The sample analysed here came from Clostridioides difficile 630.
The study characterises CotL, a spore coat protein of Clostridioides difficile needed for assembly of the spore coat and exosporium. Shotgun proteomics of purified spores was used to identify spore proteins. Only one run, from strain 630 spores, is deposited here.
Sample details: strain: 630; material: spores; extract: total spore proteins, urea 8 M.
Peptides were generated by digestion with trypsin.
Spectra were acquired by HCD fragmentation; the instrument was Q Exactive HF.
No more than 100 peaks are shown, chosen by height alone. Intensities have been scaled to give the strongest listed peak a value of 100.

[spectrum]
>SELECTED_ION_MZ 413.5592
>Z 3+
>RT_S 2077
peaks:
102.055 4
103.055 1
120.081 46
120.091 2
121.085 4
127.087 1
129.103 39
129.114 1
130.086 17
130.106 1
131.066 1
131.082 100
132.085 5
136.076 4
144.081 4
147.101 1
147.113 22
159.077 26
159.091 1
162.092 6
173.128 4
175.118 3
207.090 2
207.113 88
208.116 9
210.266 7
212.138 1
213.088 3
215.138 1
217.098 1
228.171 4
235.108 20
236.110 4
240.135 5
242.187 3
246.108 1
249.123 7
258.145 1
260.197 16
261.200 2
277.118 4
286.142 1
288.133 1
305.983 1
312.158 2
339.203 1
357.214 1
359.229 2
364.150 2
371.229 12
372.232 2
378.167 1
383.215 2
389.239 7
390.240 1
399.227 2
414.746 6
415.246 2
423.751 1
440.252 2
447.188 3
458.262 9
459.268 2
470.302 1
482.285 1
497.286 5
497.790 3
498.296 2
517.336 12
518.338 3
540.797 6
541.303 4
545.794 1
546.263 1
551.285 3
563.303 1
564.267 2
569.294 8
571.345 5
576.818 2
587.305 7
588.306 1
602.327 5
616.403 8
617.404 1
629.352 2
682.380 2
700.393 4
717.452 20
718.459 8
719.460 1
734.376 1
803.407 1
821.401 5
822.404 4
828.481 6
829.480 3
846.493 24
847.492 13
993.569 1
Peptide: SASFETVKEIK
Confidence: almost certain, 99%
Modifications: none; Formula: C55H91N13O19; Theoretical neutral mass: 1237.6554 Da; Precursor error: +0.3 ppm; Intensity explained: 83%; Source protein: Thiamine-phosphate synthase (thiE, Q186F8); Precursor neutral mass: 1237.656 Da; Stretches of unproven order: S1-A2
Labelled peaks: 147.11 y1, 260.20 y2, 389.24 y3, 517.34 y4, 616.40 y5, 717.45 y6, 359.23 y6 2+, 846.49 y7, 423.75 y7 2+, 993.57 y8, 497.29 y8 2+, 540.80 y9 2+, 159.08 b2, 246.11 b3, 129.10 y1-H2O, 130.09 y1-NH3, 242.19 y2-H2O, 371.23 y3-H2O, 828.48 y7-H2O, 131.08 a2, 207.11 int(SF-CO), 217.10 int(SF-H2O), 228.17 int(VK), 235.11 int(SF), 240.14 int(KE-H2O), 249.12 int(FE-CO), 258.15 int(KE), 277.12 int(FE), 339.20 int(VKE-H2O), 357.21 int(VKE), 364.15 int(SFE), 378.17 int(FET), 458.26 int(ETVK), 102.06 imm(E), 120.08 imm(F), 121.09 imm(F) 13C, 130.11 y1-H2O 13C, 132.09 a2 13C, 208.12 int(SF-CO) 13C, 236.11 int(SF) 13C, 261.20 y2 13C, 372.23 y3-H2O 13C, 390.24 y3 13C, 459.27 int(ETVK) 13C, 497.79 y8 2+ 13C, 498.30 y8 2+ 13C2, 518.34 y4 13C, 541.30 y9 2+ 13C, 617.40 y5 13C, 718.46 y6 13C, 719.46 y6 13C2, 829.48 y7-H2O 13C, 847.49 y7 13C